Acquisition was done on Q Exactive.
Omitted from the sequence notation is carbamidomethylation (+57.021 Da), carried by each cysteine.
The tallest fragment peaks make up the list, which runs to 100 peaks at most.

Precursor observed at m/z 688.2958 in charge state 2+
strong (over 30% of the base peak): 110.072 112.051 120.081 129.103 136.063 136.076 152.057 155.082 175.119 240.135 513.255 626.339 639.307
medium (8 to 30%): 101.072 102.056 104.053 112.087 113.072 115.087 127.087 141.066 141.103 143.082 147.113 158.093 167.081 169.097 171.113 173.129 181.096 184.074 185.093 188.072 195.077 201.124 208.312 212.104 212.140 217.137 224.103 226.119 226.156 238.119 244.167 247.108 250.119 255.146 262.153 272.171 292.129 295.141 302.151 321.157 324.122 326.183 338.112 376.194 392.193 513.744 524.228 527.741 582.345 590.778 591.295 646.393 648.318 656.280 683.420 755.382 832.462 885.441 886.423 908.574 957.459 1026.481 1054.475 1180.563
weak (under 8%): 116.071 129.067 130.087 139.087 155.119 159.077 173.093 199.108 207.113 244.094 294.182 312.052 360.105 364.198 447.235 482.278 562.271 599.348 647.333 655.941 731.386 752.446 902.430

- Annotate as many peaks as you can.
    175.12 y1 +R
  262.15 y2 +S
  376.19 y3 +N
  513.26 y4 +H
  626.34 y5 +I
  755.38 y6 +E
  886.42 y7 +M
  957.46 y8 +A
  155.08 b2 +PG
  158.09 y1-NH3
  1026.48 y9-H3PO4
  513.74 y9-H3PO4++
  562.27 y10-H3PO4++
  1180.56 y11-H3PO4
  590.78 y11-H3PO4++
  321.16 b4-H3PO4
  392.19 b5-H3PO4
  127.09 a2
  639.31 p-H3PO4++
  102.06 E immonium
  104.05 M immonium
  110.07 H immonium
  112.09 R-NH3 immonium

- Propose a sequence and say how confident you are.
  1) PGPS[Phospho]AMEIHNSR | 0.99

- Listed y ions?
  y1, y2, y3, y4, y5, y6, y7 and y8.

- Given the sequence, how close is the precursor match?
  The calculated m/z comes out at 688.2949, for an error of +1.4 ppm.